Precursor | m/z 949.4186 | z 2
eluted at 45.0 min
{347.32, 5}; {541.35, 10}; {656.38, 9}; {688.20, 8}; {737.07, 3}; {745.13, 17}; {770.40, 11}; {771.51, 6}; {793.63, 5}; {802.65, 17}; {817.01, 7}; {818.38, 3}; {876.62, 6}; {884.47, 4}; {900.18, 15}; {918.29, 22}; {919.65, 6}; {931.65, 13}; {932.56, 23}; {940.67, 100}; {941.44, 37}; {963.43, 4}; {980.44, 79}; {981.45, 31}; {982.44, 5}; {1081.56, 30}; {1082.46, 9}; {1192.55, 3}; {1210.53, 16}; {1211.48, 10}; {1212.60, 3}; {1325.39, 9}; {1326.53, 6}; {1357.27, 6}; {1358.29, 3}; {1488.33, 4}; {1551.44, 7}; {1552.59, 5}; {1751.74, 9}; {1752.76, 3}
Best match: MYDYDETPINDGHSLK
Confidence: 0.99
Alternatives: none close
Chemical formula: C82H120N20O30S
Error: +1.4 ppm
Explained intensity: 81%
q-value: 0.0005
Protein match: Fibro-slime domain-containing protein/pilin isopeptide linkage domain-containing protein (SAMN02745229_01975, A0A1M5Z3J3)
Position in protein: 394-409
Species: Butyrivibrio fibrisolvens
Neutral mass: 1896.823 Da
Peak identities: 347.32 = y3+ | 541.35 = y5+ | 656.38 = y6+ | 770.40 = y7+ | 980.44 = y9+ | 1081.56 = y10+ | 1210.53 = y11+ | 1325.39 = y12+ | 745.13 = y13++ | 802.65 = y14++ | 688.20 = b5+ | 817.01 = b6+ | 918.29 = b7+ | 1357.27 = b11+ | 1551.44 = b13+ | 1751.74 = b15+ | 876.62 = b15++ | 963.43 = y9-NH3+ | 1192.55 = y11-H2O+ | 900.18 = b7-H2O+ | 940.67 = parent-H2O++ | 771.51 = y7+ M+1 | 981.45 = y9+ M+1 | 1082.46 = y10+ M+1 | 1211.48 = y11+ M+1 | 1326.53 = y12+ M+1 | 1358.29 = b11+ M+1 | 1552.59 = b13+ M+1 | 1752.76 = b15+ M+1

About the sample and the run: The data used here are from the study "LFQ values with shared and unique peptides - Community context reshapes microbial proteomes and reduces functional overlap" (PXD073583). Proteolysis was carried out with trypsin. MS2 fragmentation method: CID. Fragment m/z values are accurate only to about 0.5.